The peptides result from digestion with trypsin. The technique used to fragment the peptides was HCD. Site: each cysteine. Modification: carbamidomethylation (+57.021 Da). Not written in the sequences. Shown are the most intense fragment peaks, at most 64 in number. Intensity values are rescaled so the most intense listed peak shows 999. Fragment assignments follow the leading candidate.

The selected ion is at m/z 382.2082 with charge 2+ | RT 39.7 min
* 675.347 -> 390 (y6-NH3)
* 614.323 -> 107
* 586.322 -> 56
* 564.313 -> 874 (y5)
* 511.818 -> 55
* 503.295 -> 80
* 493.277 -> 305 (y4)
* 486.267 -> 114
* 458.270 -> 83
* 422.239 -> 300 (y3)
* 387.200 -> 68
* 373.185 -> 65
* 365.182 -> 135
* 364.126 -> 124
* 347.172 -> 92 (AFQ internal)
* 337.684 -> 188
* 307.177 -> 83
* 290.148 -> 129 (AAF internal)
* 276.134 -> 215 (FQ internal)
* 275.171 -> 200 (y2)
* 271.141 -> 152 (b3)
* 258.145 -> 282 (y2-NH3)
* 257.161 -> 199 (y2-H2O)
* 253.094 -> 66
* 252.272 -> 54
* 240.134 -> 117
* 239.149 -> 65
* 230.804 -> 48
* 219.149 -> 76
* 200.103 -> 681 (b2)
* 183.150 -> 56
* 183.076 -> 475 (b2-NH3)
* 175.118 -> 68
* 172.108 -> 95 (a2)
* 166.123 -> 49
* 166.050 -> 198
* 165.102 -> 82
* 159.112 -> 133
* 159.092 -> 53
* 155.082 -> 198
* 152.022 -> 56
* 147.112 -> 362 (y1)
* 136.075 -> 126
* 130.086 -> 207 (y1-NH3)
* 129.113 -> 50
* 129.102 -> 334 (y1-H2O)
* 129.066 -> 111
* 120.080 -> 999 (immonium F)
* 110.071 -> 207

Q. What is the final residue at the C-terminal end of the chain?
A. K, lysine.

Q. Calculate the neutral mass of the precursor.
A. A neutral mass of 762.402 Da follows from (m/z − 1.00728) × 2.

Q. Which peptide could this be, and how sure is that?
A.
#1 AQAAFQK	0.99

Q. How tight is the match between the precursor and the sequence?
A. Since the calculated m/z is 382.2085, the error works out to -0.8 ppm.

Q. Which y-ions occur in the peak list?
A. y1, y2, y3, y4 and y5.